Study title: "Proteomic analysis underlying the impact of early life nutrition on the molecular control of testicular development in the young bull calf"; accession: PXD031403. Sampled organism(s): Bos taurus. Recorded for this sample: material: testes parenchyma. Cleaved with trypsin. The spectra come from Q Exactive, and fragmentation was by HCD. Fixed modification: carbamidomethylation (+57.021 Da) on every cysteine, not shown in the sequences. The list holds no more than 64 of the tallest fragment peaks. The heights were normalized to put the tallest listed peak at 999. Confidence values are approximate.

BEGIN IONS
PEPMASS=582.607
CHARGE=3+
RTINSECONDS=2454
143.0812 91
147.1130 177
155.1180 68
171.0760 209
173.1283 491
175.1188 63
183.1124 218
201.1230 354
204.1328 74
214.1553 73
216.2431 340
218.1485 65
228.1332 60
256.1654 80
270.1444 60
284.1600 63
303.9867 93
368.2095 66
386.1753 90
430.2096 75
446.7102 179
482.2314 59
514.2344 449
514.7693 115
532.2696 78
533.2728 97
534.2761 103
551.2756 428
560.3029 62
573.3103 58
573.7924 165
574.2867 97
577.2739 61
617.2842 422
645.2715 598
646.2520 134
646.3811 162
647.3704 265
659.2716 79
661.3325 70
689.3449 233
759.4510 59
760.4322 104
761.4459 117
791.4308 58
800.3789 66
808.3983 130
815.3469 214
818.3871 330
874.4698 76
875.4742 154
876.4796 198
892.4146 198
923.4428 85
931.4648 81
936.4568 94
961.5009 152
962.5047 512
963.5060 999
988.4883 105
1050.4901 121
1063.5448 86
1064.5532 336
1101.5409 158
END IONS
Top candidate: RGGDAGMP(+15.99)GIEENDLAK (probable)
Mods: oxidation on P8; Elemental formula: C70H116N22O28S; Matched intensity: 35%; Bond coverage: 10 of 16; Source protein: Protein GOLM2 (GOLM2, A2VE10); Measured neutral mass: 1744.799 Da
Fragment annotation: 147.1130 y1, 201.1230 y2-17, 218.1485 y2, 284.1600 internal-P(+15.99)GI, 386.1753 b4, 514.2344 b6, 551.2756 y10^2, 560.3029 y5, 617.2842 a7, 645.2715 b7, 689.3449 y6, 800.3789 y7-18, 815.3469 b9, 818.3871 y7, 931.4648 y8, 988.4883 y9, 1101.5409 y10